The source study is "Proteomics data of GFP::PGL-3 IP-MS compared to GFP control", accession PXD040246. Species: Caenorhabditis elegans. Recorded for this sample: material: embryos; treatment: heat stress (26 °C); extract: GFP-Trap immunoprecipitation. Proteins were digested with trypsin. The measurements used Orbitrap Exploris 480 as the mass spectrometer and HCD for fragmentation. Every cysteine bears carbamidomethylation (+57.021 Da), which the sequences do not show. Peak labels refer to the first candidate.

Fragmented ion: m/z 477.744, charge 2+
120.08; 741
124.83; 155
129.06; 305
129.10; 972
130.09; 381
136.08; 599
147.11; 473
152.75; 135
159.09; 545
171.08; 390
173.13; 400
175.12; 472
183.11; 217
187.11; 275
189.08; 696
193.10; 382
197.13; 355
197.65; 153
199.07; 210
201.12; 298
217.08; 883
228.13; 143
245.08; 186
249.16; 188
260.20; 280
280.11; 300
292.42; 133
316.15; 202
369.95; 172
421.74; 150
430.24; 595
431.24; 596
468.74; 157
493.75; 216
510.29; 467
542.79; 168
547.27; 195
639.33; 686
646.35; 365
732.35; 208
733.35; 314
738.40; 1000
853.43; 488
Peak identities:
- y(1)-H2O+, 129.10
- y(1)-NH3+, 130.09
- Imm-Y, 136.08
- y(1)+, 147.11
- a(2)+, 189.08
- b(2)-H2O+, 199.07
- b(2)+, 217.08
- y(2)+, 260.20
- b(3)+, 316.15
- precursor-H2O++, 468.74
- y(4)+, 510.29
- y(5)+, 639.33
- y(6)+, 738.40
- y(7)+, 853.43
Matches:
1) TDVESYIK (0.99)
PTMs: none; Matched intensity: 46%; Cleavages seen: 6 of 7; Measured neutral mass: 953.473 Da; Stretches of unproven order: S5-Y6